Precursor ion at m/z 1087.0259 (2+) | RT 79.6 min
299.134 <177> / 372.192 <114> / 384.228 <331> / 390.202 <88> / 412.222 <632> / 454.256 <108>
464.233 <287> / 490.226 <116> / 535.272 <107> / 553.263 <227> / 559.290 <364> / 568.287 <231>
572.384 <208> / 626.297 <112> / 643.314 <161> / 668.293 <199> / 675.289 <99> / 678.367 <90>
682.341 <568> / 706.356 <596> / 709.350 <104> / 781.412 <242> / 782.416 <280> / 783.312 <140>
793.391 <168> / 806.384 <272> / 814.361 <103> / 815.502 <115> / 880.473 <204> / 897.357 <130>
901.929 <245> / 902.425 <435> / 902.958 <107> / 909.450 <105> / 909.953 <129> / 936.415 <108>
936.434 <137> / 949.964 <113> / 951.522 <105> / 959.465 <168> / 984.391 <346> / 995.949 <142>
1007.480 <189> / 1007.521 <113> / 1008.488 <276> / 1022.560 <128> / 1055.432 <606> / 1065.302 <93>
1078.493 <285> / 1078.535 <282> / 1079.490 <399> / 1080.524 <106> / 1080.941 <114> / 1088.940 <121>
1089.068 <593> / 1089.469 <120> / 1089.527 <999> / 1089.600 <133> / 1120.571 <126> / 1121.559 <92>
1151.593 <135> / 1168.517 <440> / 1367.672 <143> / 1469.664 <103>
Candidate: AWIT(fo)NAHEAEAAVVFATTDK
P(correct): 0.25
Measured neutral mass: 2172.037 Da
Fragment annotation: 464.233 = y4, 535.272 = y5 +A, 682.341 = y6 +F, 781.412 = y7 +V, 880.473 = y8 +V, 951.522 = y9 +A, 1022.560 = y10 +A, 1151.593 = y11 +E, 901.929 = y17^2, 949.964 = y18-NH3^2, 668.293 = b6-NH3, 1078.535 = prec-NH3^2, 902.425 = y17^2+i

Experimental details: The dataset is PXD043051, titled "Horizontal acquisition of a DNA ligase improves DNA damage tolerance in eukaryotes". The sample derives from Adineta vaga. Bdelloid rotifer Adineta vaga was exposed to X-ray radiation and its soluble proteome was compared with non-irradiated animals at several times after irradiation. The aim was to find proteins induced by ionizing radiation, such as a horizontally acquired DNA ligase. Recorded for this sample: material: whole animal soluble protein extract. The peptides come from proteins digested with trypsin. Acquired on timsTOF Pro.